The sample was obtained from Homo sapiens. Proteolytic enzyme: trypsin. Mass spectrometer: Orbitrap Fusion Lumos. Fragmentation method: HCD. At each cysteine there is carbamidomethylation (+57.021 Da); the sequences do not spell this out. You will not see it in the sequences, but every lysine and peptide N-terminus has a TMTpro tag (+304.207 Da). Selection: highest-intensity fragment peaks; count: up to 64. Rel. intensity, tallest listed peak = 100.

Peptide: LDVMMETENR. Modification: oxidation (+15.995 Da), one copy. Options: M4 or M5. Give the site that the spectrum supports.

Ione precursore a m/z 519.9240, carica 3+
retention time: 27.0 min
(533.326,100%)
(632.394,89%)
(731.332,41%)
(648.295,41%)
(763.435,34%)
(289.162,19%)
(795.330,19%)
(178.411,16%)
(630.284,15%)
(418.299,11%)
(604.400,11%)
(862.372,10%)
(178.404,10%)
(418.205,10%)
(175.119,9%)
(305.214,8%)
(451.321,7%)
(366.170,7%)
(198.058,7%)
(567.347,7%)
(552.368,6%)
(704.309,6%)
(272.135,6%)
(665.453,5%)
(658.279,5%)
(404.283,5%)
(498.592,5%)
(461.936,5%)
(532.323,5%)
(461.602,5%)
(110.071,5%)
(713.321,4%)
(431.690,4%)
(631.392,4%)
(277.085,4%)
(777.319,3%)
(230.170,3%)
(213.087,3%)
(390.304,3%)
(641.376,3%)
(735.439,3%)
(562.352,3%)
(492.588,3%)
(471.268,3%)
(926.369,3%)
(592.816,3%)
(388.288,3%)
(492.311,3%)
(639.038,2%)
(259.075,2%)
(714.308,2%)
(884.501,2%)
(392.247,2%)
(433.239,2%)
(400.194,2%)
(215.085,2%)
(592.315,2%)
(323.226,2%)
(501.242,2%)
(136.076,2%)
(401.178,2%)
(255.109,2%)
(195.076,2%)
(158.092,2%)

M5 fits b4 at 763.435 and y6 at 795.330; the alternative, M4, fails to. site: M5 | peptide: LDVMM[+15.9949]ETENR.

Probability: 99%
Ions assigned: y1 = 175.12; y2 = 289.16; y3 = 418.21; y5 = 648.30; y6 = 795.33; y7 = 926.37; b1 = 418.30; b2 = 533.33; b3 = 632.39; b4 = 763.44; y1-NH3 = 158.09; y2-NH3 = 272.14; y3-H2O = 400.19; y3-NH3 = 401.18; y4-H2O = 501.24; y5-H2O = 630.28; y6-CH4SO = 731.33; y6-H2O = 777.32; y7-CH4SO = 862.37; a1 = 390.30; a3 = 604.40; a4 = 735.44; precursor-CH4SO^3 = 498.59; internal M[+15.9949]E-H2O = 259.08; internal M[+15.9949]E = 277.09; intact tag = 305.21